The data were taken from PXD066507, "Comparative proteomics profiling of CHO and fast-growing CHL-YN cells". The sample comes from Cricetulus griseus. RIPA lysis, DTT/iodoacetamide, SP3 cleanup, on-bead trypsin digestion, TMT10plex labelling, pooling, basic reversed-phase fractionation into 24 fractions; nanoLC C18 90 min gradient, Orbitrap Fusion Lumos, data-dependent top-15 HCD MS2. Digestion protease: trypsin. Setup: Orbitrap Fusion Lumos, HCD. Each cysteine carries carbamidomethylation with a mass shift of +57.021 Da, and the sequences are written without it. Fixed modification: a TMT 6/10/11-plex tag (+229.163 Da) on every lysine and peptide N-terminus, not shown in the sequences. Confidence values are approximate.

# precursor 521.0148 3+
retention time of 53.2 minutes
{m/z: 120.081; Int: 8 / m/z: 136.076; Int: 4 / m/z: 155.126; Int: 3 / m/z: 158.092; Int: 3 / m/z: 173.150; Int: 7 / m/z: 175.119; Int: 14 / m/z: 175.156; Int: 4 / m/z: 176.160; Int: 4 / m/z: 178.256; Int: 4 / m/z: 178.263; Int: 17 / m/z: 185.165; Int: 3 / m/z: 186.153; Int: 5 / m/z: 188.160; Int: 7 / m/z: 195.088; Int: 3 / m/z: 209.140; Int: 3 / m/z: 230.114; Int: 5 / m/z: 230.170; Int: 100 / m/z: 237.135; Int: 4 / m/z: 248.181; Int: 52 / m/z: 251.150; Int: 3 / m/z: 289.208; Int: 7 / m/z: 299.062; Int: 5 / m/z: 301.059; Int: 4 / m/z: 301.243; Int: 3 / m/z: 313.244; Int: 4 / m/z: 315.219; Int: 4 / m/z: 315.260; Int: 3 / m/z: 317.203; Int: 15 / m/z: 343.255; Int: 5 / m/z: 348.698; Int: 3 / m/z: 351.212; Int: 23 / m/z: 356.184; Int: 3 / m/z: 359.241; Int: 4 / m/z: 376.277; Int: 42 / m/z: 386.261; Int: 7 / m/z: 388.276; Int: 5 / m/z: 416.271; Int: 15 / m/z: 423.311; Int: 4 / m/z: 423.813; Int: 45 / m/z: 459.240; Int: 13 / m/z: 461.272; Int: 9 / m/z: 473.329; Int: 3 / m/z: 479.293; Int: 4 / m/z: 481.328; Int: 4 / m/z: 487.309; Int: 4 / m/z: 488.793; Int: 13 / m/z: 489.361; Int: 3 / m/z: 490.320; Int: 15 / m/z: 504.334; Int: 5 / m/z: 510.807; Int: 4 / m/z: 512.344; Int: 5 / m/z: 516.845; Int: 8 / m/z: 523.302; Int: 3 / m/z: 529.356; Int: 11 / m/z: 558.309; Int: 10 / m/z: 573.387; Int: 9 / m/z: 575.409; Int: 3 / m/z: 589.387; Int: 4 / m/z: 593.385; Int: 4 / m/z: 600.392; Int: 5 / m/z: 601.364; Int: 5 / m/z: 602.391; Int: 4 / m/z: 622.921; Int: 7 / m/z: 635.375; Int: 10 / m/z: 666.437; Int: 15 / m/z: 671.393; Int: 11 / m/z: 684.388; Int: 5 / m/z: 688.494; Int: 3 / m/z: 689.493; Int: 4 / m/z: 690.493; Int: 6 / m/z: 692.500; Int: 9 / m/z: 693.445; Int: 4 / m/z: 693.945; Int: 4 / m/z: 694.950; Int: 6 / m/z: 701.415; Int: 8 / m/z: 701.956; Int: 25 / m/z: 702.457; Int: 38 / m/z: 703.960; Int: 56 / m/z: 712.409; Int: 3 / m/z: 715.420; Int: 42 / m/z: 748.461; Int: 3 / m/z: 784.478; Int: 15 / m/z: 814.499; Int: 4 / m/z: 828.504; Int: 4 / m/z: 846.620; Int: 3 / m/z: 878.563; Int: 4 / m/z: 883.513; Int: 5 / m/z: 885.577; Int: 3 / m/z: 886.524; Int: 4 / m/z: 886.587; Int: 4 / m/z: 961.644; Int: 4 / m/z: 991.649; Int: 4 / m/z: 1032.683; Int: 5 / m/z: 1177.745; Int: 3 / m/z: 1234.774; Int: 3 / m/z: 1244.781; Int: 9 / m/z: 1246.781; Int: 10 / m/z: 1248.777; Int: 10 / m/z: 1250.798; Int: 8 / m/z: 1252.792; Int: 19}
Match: SVLADIKK [0.99]
Modifications: only the fixed ones
Elemental formula: C63[13C]12H132N13[15N]3O18
Mass error: +0.4 ppm
Bond coverage: 7 of 7
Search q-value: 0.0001
Measured neutral mass: 1560.023 Da
Explained peaks:
mz,ion
376.277,y1
846.620,y3
423.813,y3²⁺
961.644,y4
481.328,y4²⁺
1032.683,y5
516.845,y5²⁺
573.387,y6²⁺
622.921,y7²⁺
317.203,b1
416.271,b2
529.356,b3
600.392,b4
715.420,b5
828.504,b6
593.385,b7²⁺
289.208,a1
388.276,a2
230.170,intact tag